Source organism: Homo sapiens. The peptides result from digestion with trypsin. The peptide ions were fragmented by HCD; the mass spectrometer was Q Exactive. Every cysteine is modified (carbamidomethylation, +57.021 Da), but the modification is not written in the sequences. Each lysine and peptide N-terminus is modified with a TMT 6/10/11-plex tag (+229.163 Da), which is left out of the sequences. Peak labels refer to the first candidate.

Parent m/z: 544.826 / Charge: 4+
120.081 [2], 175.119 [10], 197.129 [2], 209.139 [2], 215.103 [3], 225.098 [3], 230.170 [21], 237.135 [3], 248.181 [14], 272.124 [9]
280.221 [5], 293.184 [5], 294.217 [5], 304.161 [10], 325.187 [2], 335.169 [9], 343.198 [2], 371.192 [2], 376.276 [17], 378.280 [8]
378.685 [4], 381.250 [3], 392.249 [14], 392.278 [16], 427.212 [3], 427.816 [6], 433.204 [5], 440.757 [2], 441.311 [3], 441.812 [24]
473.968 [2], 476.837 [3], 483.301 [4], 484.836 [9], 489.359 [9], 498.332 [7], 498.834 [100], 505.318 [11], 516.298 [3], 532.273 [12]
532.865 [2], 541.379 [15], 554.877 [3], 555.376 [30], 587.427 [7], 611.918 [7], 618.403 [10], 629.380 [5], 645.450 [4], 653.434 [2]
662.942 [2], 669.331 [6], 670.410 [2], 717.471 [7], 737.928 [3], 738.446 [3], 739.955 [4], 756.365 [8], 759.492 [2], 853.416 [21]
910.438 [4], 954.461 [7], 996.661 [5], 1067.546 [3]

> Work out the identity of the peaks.
175.119 [y1], 304.161 [y2], 433.204 [y3], 532.273 [y4], 669.331 [y5], 335.169 [y5 2+], 756.365 [y6], 378.685 [y6 2+], 853.416 [y7], 427.212 [y7 2+], 954.461 [y8], 1067.546 [y9], 587.427 [b1], 294.217 [b1 2+], 392.278 [b3 2+], 441.812 [b4 2+], 996.661 [b5], 498.834 [b5 2+], 555.376 [b6 2+], 611.918 [b7 2+], 653.434 [b8-H2O 2+], 197.129 [internal PV], 209.139 [internal HV-CO], 225.098 [internal SH], 237.135 [internal HV], 230.170 [cleaved tag]

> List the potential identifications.
KPVVNIITPSHVEER
Estimated probability: 99%
Next best: none